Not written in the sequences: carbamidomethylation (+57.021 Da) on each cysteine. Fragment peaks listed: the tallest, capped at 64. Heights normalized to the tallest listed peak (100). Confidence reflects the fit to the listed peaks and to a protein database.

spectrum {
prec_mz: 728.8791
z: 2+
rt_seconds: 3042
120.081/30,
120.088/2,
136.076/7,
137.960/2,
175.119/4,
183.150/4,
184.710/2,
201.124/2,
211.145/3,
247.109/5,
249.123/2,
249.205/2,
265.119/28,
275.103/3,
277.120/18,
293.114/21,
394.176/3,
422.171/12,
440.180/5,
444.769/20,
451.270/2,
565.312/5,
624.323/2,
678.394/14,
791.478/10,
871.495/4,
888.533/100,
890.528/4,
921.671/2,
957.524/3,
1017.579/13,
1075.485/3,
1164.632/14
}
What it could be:
1. EYFEPILNYLR, 99%
Modifications: none
Formula: C70H101N15O19
Calculated mass: 1455.7398 Da
Precursor error: +2.6 ppm
Share of listed intensity explained: 91%
Protein match: BTB/POZ domain-containing protein KCTD9 (KCTD9, Q7L273)
Observed mass: 1455.744 Da
Residues whose order the peaks leave open: E1-Y2, Y9-L10
Annotated peaks:
120.081 → F immonium
136.076 → Y immonium
175.119 → y1+
183.150 → internal PI-CO
211.145 → internal PI
249.123 → internal FE-CO
265.119 → a2+
275.103 → b2-H2O+
277.120 → internal FE
293.114 → b2+
422.171 → b3-H2O+
440.180 → b3+
444.769 → y7++
451.270 → y3+
565.312 → y4+
678.394 → y5+
791.478 → y6+
871.495 → y7-NH3+
888.533 → y7+
1017.579 → y8+
1164.632 → y9+

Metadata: The sample was sourced from Homo sapiens. Fragmentation used: HCD.